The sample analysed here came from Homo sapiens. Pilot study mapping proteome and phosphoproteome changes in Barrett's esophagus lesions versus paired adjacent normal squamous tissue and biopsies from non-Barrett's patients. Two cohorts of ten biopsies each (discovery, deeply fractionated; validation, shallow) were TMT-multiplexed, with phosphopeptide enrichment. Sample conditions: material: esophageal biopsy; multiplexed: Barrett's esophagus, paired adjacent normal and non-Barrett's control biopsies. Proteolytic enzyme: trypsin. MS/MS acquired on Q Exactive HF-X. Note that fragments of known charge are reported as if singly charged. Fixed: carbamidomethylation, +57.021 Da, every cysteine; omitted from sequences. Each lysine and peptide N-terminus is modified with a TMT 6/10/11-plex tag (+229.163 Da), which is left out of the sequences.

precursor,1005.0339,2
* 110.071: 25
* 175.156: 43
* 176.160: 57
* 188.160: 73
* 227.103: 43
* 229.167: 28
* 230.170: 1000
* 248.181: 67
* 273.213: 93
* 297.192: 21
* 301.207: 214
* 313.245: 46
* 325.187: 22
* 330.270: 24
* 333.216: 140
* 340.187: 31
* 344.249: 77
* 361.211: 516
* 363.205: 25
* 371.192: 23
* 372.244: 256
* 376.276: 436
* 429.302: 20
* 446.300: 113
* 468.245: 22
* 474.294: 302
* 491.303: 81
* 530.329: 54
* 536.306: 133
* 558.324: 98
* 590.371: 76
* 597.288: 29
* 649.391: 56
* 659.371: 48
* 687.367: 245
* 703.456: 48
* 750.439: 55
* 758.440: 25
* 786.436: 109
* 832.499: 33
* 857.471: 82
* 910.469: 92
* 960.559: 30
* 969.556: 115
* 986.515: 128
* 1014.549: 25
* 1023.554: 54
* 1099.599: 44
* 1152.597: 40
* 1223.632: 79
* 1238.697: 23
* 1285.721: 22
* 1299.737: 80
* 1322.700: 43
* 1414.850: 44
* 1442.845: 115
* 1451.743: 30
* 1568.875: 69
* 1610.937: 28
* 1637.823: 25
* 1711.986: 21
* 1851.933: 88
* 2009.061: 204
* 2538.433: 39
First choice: AAWEVAEICTLCK [0.99]
Modified residues: only the fixed ones; Chemical formula: C83[13C]8H147N19[15N]2O25S2; Theoretical neutral mass: 2008.0528 Da; Share of listed intensity explained: 59%; Backbone bonds with an ion: 12 of 12; Neutral mass: 2008.053 Da; Peptide ends: one end was not made by the enzyme; Order not shown by the fragments: none
Assignments: 230.170 = whole tag | 273.213 = a1 | 301.207 = b1 | 344.249 = a2 | 372.244 = b2 | 376.276 = y1 | 530.329 = a3 | 536.306 = y2 | 558.324 = b3 | 649.391 = y3 | 659.371 = a4 | 687.367 = b4 | 750.439 = y4 | 758.440 = a5 | 786.436 = b5 | 857.471 = b6 | 910.469 = y5 | 986.515 = b7 | 1023.554 = y6 | 1099.599 = b8 | 1152.597 = y7 | 1223.632 = y8 | 1322.700 = y9 | 1451.743 = y10 | 1637.823 = y11 | 2009.061 = parent